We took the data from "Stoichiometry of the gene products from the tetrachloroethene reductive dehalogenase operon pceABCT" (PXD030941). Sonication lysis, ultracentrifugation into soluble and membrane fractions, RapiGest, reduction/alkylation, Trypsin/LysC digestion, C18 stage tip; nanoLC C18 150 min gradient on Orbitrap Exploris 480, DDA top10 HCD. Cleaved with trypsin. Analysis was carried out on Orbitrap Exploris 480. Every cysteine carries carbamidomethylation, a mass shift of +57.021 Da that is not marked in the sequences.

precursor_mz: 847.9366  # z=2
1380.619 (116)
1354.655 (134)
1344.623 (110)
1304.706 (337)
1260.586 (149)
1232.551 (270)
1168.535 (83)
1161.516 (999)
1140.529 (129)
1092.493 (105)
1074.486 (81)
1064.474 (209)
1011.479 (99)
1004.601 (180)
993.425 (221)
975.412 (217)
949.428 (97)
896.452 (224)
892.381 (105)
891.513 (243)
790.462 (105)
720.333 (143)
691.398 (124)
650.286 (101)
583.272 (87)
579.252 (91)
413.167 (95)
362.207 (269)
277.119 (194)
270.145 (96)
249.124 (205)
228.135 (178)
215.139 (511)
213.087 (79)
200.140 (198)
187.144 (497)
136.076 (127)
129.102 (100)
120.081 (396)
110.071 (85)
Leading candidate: NIITLEDPVEYNFK 0.90
PTMs: none
Calculated mass: 1693.8563 Da
Cleavages seen: 5 of 13
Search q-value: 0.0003
Order not fixed by the main ion series: N1-I2, T4-L5, P8-K14
What each peak is: 120.08 = immonium F, 129.10 = y1-H2O, 136.08 = immonium Y, 200.14 = a2, 228.14 = b2, 896.45 = y7, 1011.48 = y8, 1140.53 = y9, 1354.66 = y11